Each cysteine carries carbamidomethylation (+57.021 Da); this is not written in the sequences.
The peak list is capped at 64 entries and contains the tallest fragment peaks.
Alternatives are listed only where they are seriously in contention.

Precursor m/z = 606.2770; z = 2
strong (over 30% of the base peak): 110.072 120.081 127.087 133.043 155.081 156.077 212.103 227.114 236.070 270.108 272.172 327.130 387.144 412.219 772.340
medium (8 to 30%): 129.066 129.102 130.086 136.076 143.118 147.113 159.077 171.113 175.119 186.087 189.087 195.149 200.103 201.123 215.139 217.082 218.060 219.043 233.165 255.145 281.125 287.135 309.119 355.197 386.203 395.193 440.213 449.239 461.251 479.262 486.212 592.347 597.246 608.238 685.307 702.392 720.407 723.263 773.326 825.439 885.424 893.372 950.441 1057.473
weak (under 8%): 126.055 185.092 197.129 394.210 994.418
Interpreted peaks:
- y1, 156.077
- b4, 327.130
- a2, 127.087
- PGD internal, 270.108
- Imm-H, 110.072
- y3, 387.144
- b2, 155.081
- y7, 772.340
- y2, 227.114
- Imm-C(cam), 133.043
- a5, 412.219
- b3, 212.103
- y4, 486.212
- SAQ internal, 287.135
- y6, 685.307
- y10, 1057.473
- y8, 885.424
- y5-NH3, 597.246
- SA internal, 159.077
- SAQV internal, 386.203
- b5, 440.213
- IS internal, 201.123
- b4-H2O, 309.119
- AQ internal, 200.103
Peptide: GPGDISAQVCAH [99%]
PTMs: only the fixed ones
Formula: C49H78N16O18S
Monoisotopic mass: 1210.5401 Da
Error: -0.5 ppm
Share of listed intensity explained: 56%
Backbone bonds with an ion: 9 of 11
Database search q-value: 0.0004
Specificity: one end was not made by the enzyme
Stretches of unproven order: G1-P2, A7-Q8

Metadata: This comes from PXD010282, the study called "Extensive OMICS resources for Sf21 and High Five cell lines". Organisms in this study: Spodoptera frugiperda and Trichoplusia ni. Conditions of this sample: strain: Sf21; material: cells; extract: tryptic peptides, high pH reversed-phase prefractionated; method: MaxQuant Andromeda peak list, HCD FTMS. Digestion protease: trypsin. Peaks come from MaxQuant's processed lists, in which most multiply charged fragments are given as 1+.